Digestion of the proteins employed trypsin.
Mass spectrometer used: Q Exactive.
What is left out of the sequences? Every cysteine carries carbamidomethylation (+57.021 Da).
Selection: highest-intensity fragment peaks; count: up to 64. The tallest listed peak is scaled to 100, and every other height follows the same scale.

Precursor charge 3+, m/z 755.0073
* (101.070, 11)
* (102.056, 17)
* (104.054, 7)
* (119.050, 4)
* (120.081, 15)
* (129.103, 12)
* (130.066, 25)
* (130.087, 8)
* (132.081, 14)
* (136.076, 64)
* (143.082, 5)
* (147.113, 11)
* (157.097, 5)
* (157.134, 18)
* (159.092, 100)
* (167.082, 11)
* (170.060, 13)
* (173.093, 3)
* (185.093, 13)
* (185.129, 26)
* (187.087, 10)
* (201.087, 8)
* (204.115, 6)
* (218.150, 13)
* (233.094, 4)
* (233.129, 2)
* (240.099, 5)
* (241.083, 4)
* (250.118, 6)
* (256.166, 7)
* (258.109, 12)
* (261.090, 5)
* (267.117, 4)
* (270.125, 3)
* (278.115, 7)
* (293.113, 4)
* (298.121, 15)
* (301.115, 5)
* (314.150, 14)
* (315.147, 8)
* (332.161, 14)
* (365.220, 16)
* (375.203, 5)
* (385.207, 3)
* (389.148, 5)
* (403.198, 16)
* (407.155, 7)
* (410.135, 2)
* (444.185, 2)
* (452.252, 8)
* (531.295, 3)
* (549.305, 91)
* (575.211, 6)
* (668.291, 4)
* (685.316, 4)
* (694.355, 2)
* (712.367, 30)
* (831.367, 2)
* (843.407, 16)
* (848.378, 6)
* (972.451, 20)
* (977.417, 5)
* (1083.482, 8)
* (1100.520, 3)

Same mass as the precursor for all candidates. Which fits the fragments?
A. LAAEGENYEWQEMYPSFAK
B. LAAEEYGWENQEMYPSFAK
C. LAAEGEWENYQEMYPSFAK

Select A (LAAEGENYEWQEMYPSFAK).

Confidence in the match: firm, 99%
Annotated peaks:
m/z 159.092: imm W
m/z 549.305: y5
m/z 136.076: imm Y
m/z 712.367: y6
m/z 185.129: b2
m/z 972.451: y8
m/z 157.134: a2
m/z 102.056: imm E
m/z 365.220: y3
m/z 843.407: y7
m/z 403.198: internal PSFA
m/z 120.081: imm F
m/z 314.150: internal PSF-H2O
m/z 332.161: internal PSF
m/z 218.150: y2
m/z 185.093: internal PS
m/z 129.103: y1-H2O
m/z 258.109: internal QE
m/z 101.070: imm Q
m/z 147.113: y1
m/z 167.082: internal PS-H2O
m/z 452.252: y4
m/z 315.147: internal WQ
m/z 201.087: internal AE
m/z 1083.482: y9-NH3
m/z 130.087: y1-NH3
m/z 278.115: internal NY
m/z 104.054: imm M
m/z 256.166: b3
m/z 407.155: internal ENY
m/z 250.118: internal NY-CO
m/z 848.378: b8
m/z 301.115: internal GEN
m/z 261.090: internal EM
m/z 157.097: internal PS-CO
m/z 240.099: internal QE-H2O
m/z 143.082: internal AA
m/z 389.148: internal QEM
m/z 977.417: b9
m/z 668.291: b7-NH3
m/z 233.094: internal EM-CO
m/z 685.316: b7
m/z 293.113: internal YE
m/z 1100.520: y9
m/z 531.295: y5-H2O
m/z 173.093: internal AE-CO
m/z 385.207: b4
m/z 444.185: internal EWQ
m/z 694.355: y6-H2O